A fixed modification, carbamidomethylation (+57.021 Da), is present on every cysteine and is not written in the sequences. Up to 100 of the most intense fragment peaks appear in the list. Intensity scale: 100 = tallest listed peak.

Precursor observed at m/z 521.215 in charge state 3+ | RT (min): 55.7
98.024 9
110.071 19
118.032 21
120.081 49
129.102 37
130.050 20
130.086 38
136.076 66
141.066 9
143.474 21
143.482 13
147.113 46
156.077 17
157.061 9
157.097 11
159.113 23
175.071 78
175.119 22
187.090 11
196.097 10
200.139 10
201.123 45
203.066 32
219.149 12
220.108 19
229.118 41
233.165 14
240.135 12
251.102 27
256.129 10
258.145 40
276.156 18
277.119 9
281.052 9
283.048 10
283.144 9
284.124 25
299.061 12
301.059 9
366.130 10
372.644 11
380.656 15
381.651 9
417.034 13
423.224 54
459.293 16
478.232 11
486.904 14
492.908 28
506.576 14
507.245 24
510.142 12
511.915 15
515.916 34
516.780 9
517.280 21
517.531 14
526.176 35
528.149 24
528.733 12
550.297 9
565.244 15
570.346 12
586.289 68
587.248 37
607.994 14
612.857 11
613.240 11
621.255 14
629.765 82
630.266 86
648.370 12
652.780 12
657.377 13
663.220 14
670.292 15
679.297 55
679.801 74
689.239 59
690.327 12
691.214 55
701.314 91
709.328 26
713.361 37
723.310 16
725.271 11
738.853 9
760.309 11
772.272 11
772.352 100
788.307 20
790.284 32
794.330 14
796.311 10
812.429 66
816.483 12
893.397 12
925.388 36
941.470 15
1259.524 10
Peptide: DSVSDYVADYFEK plus an aluminium ion in place of three protons (+23.958 Da), site not determined, 0.90
Source protein: Condensin complex subunit 1 (dpy-28, Q9U2M1)
Location: 122-134
Taxon: Caenorhabditis elegans
Observed mass: 1560.623 Da
Matched peaks:
imm. F 120.081
y1-18 129.102
y1-17 130.086
imm. Y 136.076
y1 147.113
a2 175.071
b2 203.066
y2-18 258.145
y2 276.156
b3-18 284.124
y3 423.224
b5-18 510.142
b5 528.149
y4 586.289
a6 663.220
b6 691.214
y5 701.314
b7-18 772.272
y6 772.352
b7 790.284

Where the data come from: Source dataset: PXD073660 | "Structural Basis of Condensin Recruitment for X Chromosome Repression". The origin of the sample is Caenorhabditis elegans. The study asks how the C. elegans dosage compensation condensin IDC is recruited to the X chromosomes and identifies SDC-3 as an adaptor binding the DPY-27 elbow. Purified recombinant condensin IDC subcomplexes and SDC-3 fragments were cross-linked with BS3 and analysed by cross-linking mass spectrometry to support cryo-EM structural modelling. Enzyme: trypsin. Mass spectrometer: Orbitrap Ascend.